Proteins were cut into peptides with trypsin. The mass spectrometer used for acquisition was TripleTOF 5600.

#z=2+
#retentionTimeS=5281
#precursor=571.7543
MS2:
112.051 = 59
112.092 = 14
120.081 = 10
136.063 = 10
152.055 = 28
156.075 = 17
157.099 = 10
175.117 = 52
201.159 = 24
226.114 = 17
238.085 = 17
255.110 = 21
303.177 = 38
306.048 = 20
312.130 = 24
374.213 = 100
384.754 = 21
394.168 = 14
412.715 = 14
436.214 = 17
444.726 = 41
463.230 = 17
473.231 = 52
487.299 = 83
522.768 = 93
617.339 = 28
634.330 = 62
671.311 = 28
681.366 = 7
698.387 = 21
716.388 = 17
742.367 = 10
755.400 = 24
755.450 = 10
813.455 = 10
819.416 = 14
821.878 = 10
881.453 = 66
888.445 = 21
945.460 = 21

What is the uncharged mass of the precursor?
1141.494 Da [(m/z − 1.00728) × 2].

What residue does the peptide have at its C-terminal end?
Arginine (R).

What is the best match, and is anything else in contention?
VGS[Phospho]GQM[Oxidation]LAQR (almost certain)

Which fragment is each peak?
* 374.213 = y3
* 522.768 = precursor-H3PO4 2+
* 487.299 = y4
* 634.330 = y5
* 473.231 = y9-H3PO4 2+
* 175.117 = y1
* 444.726 = y8-H3PO4 2+
* 303.177 = y2
* 671.311 = b7-H3PO4
* 945.460 = y9-H3PO4
* 888.445 = y8-H3PO4
* 226.114 = b3-H3PO4
* 819.416 = y7
* 157.099 = b2
* 742.367 = b8-H3PO4

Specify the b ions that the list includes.
b2.

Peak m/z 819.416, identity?
m/z 819.416 is identified as y7, representing the last 7 residues (GQMLAQR), charge 1+.